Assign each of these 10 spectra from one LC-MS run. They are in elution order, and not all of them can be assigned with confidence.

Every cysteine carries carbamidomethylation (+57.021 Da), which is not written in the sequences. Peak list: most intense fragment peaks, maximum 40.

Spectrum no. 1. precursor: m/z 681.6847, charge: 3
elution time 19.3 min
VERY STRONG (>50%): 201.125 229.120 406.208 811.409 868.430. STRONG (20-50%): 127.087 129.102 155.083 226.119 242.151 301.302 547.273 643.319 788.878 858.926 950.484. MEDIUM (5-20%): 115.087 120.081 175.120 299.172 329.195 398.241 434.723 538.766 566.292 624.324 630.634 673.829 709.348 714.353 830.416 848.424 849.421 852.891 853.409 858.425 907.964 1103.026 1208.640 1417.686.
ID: DIVGP[+15.9949]KGPP[+15.9949]GPQGPAGEQGPR [60%]; alternatively DIVGP[+15.9949]KGP[+15.9949]PGPQGPAGEQGPR [10%]
Matched peaks (first sequence):
  127.087 int GP-CO
  155.083 int GP
  175.120 y1
  201.125 a2
  226.119 int PQ
  229.120 b2
  242.151 int P[+15.9949]K
  299.172 int GP[+15.9949]K
  329.195 y3
  398.241 int VGP[+15.9949]K
  406.208 y8^2
  434.723 y9^2
  538.766 y11-NH3^2
  547.273 y11^2
  566.292 int P[+15.9949]KGPP[+15.9949]G
  643.319 y6
  709.348 y15^2
  714.353 y7
  811.409 y8
  849.421 b18-NH3^2
  858.425 y18^2
  858.926 y18^2 13C
  868.430 y9
  907.964 y19^2
  1417.686 y15

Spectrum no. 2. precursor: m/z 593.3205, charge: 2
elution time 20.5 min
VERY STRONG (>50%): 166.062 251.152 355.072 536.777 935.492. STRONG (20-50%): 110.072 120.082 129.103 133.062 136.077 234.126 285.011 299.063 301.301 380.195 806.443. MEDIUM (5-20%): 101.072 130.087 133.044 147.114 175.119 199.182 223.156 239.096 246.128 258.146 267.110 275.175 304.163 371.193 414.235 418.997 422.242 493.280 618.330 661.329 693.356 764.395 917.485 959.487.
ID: IHELAEAFQK [99%]
Precursor mass error: +6.3 ppm; Termini: one end was not made by the enzyme
Matched peaks:
  101.072 imm(Q)
  110.072 imm(H)
  120.082 imm(F)
  129.103 y1-H2O
  130.087 y1-NH3
  147.114 y1
  223.156 a2
  251.152 b2
  258.146 y2-NH3
  267.110 int HE
  275.175 y2
  380.195 b3
  422.242 y3
  493.280 b4
  536.777 y9^2
  693.356 b6
  764.395 b7
  806.443 y7
  917.485 y8-H2O
  935.492 y8

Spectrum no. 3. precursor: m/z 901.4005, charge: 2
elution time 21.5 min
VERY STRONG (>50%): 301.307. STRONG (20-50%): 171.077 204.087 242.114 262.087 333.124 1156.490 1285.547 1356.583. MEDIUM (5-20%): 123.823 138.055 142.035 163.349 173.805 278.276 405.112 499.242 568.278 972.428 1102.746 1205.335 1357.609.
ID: TCALAEGQSCGVYTER [90%]
Precursor mass error: +5.2 ppm; Termini: one end was not made by the enzyme
Matched peaks:
  262.087 b2
  333.124 b3
  499.242 b5-H2O
  568.278 y4
  1156.490 y10
  1285.547 y11
  1356.583 y12

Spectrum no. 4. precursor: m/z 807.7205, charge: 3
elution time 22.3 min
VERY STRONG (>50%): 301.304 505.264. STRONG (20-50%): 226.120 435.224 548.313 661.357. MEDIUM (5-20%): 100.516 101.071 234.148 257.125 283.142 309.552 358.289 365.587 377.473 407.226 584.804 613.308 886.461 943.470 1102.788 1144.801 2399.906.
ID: GAAGAGLDGPEGDQGPQGPQGVP[+15.9949]GTSK [40%]
Matched peaks:
  101.071 a2
  226.120 int PQ
  234.148 y2
  257.125 b4
  283.142 int QGP
  435.224 y9-NH3^2
  505.264 y5
  584.804 y12^2
  613.308 y13^2
  661.357 y7
  886.461 y9
  943.470 y10

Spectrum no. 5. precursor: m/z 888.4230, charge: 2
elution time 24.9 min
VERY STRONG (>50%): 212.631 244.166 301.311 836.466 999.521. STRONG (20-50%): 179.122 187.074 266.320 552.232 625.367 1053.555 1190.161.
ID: ETGETCVYPNPANVPK [90%]
Precursor mass error: +6.7 ppm; Termini: one end was not made by the enzyme
Matched peaks:
  244.166 y2
  625.367 y6
  836.466 y8
  999.521 y9

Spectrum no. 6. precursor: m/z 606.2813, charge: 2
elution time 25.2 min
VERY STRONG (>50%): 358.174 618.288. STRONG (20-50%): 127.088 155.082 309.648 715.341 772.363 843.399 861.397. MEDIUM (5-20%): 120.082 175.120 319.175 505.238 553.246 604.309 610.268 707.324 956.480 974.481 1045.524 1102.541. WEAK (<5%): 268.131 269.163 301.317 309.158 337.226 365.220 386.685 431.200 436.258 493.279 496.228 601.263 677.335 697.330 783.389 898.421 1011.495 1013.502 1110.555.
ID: unidentified

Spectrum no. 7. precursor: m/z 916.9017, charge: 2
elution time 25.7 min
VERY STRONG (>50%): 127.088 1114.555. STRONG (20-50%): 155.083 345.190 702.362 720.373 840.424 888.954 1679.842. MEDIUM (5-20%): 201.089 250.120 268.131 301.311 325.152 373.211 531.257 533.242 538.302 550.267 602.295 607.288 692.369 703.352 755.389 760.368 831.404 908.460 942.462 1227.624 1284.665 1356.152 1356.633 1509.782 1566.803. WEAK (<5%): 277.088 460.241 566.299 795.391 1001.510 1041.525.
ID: AEEM[+15.9949]EGEVFYATSPEK [90%]
Precursor mass error: +3.6 ppm; Termini: one end was not made by the enzyme
Matched peaks:
  201.089 b2
  373.211 y3
  460.241 y4
  795.391 y7
  942.462 y8
  1041.525 y9
  1356.633 y12

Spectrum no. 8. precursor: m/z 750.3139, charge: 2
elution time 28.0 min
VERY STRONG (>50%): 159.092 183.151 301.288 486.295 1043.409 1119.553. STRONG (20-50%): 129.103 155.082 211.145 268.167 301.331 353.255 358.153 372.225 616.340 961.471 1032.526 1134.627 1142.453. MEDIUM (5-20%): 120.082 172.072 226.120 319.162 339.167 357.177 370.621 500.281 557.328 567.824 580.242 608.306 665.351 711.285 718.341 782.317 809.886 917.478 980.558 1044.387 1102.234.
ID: GNWVCTAMTCDGK [99%]
Precursor mass error: +8.6 ppm; Termini: one end was not made by the enzyme
Matched peaks:
  129.103 y1-H2O
  159.092 imm(W)
  172.072 b2
  319.162 y3
  358.153 b3
  580.242 y5
  711.285 y6
  782.317 y7
  1043.409 y9
  1142.453 y10

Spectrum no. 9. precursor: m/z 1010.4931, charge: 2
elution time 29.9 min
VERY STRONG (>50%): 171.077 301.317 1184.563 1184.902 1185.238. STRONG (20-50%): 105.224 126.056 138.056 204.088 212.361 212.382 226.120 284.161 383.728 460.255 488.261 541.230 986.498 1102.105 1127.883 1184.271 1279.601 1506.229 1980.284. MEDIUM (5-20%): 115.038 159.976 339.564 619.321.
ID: FVDSLICNSSRSFMDLK selected as M+1 [40%]
Matched peaks:
  488.261 y4-H2O
  1184.563 y10
  1279.601 b11

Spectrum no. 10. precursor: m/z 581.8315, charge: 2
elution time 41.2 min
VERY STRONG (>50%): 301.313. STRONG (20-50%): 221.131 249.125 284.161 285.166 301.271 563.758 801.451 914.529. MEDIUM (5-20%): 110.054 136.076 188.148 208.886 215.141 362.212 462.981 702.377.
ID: TFLVGN[+0.9840]LEIR [65%]
Matched peaks:
  221.131 a2
  249.125 b2
  362.212 b3
  702.377 y6
  801.451 y7
  914.529 y8

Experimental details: The material is from Homo sapiens. Conditions of this sample: material: explant culture medium; clinical group: normal (Collins grade 0-1); treatment: no treatment; time: pooled medium days 3-21; medium: low-glucose phenol red-free DMEM. Peptides were produced with trypsin as the protease. Mass spectrometer: Q Exactive HF-X. Fragmentation method: HCD.